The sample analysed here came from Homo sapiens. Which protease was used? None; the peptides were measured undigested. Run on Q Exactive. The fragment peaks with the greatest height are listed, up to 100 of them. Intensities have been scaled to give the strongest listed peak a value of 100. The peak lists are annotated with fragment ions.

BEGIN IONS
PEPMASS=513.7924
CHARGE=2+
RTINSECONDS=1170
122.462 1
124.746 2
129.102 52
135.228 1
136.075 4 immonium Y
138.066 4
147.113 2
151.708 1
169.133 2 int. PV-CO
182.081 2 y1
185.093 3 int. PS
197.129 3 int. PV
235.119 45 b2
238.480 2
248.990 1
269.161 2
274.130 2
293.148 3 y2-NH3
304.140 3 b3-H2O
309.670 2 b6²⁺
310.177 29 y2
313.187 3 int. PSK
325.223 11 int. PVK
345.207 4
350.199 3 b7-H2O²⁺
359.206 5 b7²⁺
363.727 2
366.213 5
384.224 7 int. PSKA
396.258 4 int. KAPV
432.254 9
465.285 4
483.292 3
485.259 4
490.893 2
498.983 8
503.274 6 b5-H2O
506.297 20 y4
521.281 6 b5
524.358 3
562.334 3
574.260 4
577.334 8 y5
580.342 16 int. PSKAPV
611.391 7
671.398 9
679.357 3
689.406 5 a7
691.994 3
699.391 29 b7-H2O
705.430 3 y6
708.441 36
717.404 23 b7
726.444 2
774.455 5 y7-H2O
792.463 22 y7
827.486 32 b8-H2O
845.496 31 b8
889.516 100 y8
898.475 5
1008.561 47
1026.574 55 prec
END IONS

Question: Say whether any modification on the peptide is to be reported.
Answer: Modifications to report: none.

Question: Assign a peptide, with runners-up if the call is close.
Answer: HPSKAPVKY
How sure: firm, 99%

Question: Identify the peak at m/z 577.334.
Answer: m/z: 577.334 | Ion: y5 | Description: the last 5 residues (APVKY), charge 1+

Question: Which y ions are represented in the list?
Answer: y1, y2, y4, y5, y6, y7 and y8.

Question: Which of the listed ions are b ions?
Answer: b2, b5, b6, b7 and b8.

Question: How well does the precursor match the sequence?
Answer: +4.3 ppm, based on a calculated m/z of 513.7902.